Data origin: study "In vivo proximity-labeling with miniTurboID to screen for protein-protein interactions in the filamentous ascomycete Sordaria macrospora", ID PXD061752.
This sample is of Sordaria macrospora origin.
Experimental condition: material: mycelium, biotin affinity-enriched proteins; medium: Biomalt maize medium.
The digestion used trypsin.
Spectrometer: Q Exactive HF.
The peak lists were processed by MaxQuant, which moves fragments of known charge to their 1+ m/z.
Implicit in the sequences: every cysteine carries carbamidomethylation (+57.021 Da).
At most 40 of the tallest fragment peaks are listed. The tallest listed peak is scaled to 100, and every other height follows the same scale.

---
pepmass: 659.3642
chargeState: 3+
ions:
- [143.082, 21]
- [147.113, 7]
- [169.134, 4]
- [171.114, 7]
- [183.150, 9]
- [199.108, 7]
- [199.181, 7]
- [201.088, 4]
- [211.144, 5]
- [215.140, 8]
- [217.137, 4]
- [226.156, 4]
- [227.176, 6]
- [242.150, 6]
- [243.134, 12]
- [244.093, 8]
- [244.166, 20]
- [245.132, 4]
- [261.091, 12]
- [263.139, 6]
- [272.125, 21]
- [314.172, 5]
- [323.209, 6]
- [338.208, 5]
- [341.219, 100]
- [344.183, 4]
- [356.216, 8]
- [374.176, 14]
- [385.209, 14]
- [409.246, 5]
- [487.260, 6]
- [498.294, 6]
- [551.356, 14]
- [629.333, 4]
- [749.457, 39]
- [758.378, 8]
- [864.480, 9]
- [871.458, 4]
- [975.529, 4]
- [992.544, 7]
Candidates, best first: {"AAELLMELLQDPTPLPPK": 0.99}
Chemical formula: C90H150N20O27S; Monoisotopic mass: 1975.0700 Da; Share of listed intensity explained: 96%; Protein match: Maltose/galactoside acetyltransferase domain-containing protein (SMACR_08658, A0A8S8ZKL0); Protein positions: 66-83; Order taken from the database: P12-T13, P14-L15
Fragment matches: 143.082: b_2; 147.113: y_1; 171.114: y_3 2+; 183.150: internal PL-CO; 199.108: internal PT; 199.181: internal LL-CO; 201.088: internal AE; 211.144: internal PL; 215.140: internal EL-CO; 217.137: internal LM-CO; 226.156: y_2-H2O; 227.176: internal LL; 242.150: internal LQ; 243.134: internal EL; 244.093: internal QD; 244.166: y_2; 245.132: internal LM; 261.091: internal ME; 272.125: b_3; 314.172: internal AEL; 323.209: y_3-H2O; 338.208: internal ELL-H2O; 341.219: y_3; 356.216: internal ELL; 374.176: internal LME; 385.209: b_4; 409.246: internal PTPL; 487.260: internal ELLM; 498.294: b_5; 551.356: y_5; 629.333: b_6; 749.457: y_7; 758.378: b_7; 864.480: y_8; 871.458: b_8; 992.544: y_9